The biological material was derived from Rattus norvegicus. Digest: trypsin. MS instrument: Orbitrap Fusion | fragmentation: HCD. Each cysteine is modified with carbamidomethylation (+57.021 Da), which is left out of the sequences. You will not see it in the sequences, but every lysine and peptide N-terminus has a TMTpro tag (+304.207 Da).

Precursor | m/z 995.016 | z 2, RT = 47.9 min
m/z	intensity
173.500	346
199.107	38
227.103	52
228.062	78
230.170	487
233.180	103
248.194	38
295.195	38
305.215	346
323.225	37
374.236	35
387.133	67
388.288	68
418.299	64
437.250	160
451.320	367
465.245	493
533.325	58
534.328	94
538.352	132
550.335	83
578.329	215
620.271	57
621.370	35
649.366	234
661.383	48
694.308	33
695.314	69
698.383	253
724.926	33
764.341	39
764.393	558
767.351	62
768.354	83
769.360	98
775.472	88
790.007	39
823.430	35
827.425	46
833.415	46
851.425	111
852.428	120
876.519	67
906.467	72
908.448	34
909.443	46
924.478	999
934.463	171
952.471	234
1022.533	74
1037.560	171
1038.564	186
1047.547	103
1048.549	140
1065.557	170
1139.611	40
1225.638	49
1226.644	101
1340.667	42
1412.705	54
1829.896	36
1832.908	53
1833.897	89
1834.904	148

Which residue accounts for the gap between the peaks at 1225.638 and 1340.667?
The two peaks differ by 115.029; this matches aspartate (D), residue mass 115.027.

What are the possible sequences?
CLADSTLPECSK - 0.99

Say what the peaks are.
int PE-CO 199.107, int PE 227.103, whole tag 305.215, int PEC 387.133, a1 437.250, y1 451.320, b1 465.245, y2 538.352, a2 550.335, b2 578.329, a3 621.370, b3 649.366, y3 698.383, b4 764.393, a5 823.430, y4 827.425, b5-H2O 833.415, b5 851.425, b5 iso1 852.428, y5-H2O 906.467, y5 924.478, b6-H2O 934.463, b6 952.471, y6 1037.560, y6 iso1 1038.564, b7-H2O 1047.547, b7 1065.557, y8 1225.638, y9 1340.667

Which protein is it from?
Afamin (Afm, P36953), residues 77 to 88.